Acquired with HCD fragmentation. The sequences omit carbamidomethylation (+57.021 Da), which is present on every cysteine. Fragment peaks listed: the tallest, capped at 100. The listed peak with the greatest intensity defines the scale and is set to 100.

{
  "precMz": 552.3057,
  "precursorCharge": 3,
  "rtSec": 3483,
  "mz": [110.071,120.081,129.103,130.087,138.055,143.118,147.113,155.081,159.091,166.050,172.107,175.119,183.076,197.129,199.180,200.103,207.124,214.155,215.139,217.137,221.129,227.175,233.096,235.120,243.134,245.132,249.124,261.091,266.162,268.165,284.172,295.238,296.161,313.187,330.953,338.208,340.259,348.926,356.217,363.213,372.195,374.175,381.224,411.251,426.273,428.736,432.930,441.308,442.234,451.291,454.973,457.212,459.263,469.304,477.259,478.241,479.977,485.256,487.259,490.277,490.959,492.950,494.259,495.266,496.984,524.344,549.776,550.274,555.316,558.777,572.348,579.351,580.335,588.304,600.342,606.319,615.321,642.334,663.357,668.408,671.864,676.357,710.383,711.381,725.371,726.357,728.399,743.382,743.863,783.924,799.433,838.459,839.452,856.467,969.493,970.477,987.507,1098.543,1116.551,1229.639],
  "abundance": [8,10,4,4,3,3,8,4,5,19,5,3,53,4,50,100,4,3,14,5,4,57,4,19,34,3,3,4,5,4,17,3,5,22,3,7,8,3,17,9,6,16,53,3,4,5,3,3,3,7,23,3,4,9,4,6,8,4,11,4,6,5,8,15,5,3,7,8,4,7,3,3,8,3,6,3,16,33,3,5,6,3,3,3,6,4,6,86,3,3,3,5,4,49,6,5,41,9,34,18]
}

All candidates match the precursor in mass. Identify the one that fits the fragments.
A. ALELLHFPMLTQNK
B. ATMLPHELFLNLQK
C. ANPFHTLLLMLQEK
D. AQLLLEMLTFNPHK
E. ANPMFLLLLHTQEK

AQLLLEMLTFNPHK, option D. Series b and y, matched ions: 1 for A, 1 for B, 1 for C, 21 for D and 1 for E.

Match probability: 0.99
Matched peaks: 110.071 = immonium H; 120.081 = immonium F; 129.103 = y1-H2O; 130.087 = y1-NH3; 147.113 = y1; 172.107 = a2; 183.076 = b2-NH3; 197.129 = internal LT-H2O; 199.180 = internal LL-CO; 200.103 = b2; 207.124 = internal PH-CO; 215.139 = internal LT; 217.137 = internal ML-CO; 221.129 = internal TF-CO; 227.175 = internal LL; 233.096 = internal EM-CO; 235.120 = internal PH; 243.134 = internal LE; 245.132 = internal ML; 249.124 = internal TF; 261.091 = internal EM; 266.162 = y2-H2O; 284.172 = y2; 296.161 = b3-NH3; 313.187 = b3; 338.208 = internal LLE-H2O; 340.259 = internal LLL; 356.217 = internal LLE; 363.213 = y3-H2O; 372.195 = y6^2; 374.175 = internal LEM; 381.224 = y3; 426.273 = b4; 428.736 = y7^2; 469.304 = internal LLLE; 477.259 = y4-H2O; 478.241 = y4-NH3; 485.256 = y8-H2O^2; 487.259 = internal LLEM; 494.259 = y8^2; 495.266 = y4; 549.776 = y9-H2O^2; 550.274 = y9-H2O^2 isotope; 558.777 = y9^2; 606.319 = y10-H2O^2; 615.321 = y10^2; 642.334 = y5; 671.864 = y11^2; 725.371 = y6-H2O; 726.357 = y6-NH3; 728.399 = y12^2; 743.382 = y6; 783.924 = y13-NH3^2; 799.433 = b7; 838.459 = y7-H2O; 856.467 = y7; 969.493 = y8-H2O; 970.477 = y8-NH3; 987.507 = y8; 1098.543 = y9-H2O; 1116.551 = y9; 1229.639 = y10